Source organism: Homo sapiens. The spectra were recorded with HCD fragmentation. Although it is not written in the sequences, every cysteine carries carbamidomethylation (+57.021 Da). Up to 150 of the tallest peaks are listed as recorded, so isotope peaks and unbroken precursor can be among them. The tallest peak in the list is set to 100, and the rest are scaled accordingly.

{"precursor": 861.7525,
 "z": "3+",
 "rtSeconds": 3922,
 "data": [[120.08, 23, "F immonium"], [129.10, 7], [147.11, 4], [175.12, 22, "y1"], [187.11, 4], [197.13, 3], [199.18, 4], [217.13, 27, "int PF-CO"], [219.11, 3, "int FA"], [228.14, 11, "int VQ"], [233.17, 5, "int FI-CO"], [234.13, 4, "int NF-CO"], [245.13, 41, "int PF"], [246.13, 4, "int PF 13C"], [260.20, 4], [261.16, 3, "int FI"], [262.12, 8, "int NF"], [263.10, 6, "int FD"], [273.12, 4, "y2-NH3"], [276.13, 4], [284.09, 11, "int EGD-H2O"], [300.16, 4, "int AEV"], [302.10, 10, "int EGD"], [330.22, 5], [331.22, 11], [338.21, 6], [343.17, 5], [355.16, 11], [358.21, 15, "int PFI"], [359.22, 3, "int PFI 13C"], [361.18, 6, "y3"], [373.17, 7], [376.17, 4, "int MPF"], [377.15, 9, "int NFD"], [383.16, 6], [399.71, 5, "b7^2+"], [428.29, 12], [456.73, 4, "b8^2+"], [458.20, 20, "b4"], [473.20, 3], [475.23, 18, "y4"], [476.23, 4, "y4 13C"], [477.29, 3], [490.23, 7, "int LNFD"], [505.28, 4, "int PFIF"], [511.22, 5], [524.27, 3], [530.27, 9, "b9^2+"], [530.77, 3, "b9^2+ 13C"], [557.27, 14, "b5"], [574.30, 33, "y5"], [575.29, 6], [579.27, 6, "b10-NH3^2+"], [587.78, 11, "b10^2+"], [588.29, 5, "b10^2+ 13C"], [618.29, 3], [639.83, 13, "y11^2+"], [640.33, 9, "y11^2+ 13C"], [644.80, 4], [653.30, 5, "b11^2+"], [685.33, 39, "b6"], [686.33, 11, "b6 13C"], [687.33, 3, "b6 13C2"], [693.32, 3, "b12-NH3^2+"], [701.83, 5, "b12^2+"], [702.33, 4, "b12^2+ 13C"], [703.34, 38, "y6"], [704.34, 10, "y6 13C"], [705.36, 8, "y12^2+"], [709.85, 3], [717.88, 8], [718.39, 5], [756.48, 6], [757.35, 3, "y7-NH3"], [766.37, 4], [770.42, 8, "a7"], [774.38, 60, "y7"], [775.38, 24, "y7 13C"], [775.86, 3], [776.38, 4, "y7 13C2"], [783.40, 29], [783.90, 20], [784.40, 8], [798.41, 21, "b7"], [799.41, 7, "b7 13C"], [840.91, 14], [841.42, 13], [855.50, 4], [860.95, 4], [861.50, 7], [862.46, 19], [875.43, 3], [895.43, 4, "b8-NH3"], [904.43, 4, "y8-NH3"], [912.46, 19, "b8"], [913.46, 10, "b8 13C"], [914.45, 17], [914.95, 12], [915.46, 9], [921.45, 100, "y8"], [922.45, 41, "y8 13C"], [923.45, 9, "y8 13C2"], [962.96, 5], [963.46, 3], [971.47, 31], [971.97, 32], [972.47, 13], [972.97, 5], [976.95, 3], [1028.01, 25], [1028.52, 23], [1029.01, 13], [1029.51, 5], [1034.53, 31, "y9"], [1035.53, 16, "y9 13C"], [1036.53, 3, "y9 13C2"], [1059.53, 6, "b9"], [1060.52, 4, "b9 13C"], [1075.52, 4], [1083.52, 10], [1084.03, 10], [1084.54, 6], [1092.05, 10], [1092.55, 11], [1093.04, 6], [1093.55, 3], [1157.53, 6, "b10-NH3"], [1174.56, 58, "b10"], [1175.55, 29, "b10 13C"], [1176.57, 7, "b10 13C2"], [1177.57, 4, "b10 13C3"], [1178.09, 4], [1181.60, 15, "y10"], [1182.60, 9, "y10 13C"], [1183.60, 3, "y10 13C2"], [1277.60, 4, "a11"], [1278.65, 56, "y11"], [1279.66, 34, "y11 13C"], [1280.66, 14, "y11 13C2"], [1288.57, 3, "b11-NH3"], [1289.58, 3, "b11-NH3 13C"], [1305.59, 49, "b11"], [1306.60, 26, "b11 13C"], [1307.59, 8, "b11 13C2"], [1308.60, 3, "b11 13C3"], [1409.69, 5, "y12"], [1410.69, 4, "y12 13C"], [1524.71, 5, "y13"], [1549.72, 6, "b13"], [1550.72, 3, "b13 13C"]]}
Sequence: REGDVQLNFDMPFIFAEVNADR
Est. probability: 99%
Mods: none
Molecular formula: C114H171N31O36S
Intensity explained: 70%
Taxon: Homo sapiens